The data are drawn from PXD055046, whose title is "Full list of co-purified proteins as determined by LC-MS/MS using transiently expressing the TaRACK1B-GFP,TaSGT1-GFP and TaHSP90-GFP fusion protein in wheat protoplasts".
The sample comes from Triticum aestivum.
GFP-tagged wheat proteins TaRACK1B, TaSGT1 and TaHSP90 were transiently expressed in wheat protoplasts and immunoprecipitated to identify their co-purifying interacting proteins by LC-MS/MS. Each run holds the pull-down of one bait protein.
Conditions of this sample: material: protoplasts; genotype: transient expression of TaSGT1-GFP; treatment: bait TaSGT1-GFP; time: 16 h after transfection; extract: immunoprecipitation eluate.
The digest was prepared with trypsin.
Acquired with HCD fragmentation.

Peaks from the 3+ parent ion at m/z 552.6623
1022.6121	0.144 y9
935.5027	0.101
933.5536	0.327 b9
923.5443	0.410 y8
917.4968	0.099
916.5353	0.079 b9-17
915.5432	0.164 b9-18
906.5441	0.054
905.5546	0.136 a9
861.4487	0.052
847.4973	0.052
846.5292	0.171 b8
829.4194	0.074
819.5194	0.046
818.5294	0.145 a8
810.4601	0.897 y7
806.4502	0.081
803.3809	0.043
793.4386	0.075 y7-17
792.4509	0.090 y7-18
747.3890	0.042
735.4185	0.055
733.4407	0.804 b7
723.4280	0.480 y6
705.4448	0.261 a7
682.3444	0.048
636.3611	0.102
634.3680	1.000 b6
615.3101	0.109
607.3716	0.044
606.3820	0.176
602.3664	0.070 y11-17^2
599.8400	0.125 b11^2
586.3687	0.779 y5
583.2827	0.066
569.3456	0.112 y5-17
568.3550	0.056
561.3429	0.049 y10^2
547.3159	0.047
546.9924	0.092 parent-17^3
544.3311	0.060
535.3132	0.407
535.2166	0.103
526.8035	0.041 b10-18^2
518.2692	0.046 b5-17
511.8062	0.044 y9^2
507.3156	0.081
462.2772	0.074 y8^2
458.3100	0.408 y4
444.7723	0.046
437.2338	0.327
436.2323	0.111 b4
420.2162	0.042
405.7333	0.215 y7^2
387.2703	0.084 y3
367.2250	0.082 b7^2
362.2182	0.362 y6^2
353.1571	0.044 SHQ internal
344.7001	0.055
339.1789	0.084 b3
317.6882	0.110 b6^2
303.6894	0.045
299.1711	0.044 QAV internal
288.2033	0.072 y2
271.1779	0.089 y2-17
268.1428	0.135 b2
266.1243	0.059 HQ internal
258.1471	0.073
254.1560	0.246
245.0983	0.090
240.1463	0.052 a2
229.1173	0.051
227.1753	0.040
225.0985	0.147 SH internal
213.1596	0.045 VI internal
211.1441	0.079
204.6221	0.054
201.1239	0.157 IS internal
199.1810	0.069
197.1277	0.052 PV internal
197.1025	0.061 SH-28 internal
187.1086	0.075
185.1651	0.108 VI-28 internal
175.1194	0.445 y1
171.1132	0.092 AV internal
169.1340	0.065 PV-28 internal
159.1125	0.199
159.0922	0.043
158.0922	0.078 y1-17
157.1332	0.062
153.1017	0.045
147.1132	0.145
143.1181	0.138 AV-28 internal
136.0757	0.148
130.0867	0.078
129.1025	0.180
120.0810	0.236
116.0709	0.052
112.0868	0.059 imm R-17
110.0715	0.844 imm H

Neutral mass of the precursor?
1654.965 Da. Working: subtract the proton mass 1.00728 from the m/z, then multiply by 3.

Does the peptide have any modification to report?
Yes. To be listed: cyclisation to pyroglutamate on the N-terminus.

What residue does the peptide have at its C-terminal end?
R, that is, arginine.

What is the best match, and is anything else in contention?
[Gln->pyro-Glu]-QRAPVVVISHQAVLR
Assignment confidence: very strong

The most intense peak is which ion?
The peak at m/z 634.3680 is b6: the first 6 residues (QRAPVV), charge 1+.

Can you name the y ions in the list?
y1, y2, y3, y4, y5, y6, y7, y8, y9 and y10.

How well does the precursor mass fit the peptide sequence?
The m/z should be 552.6616 in theory, so the error is +1.2 ppm.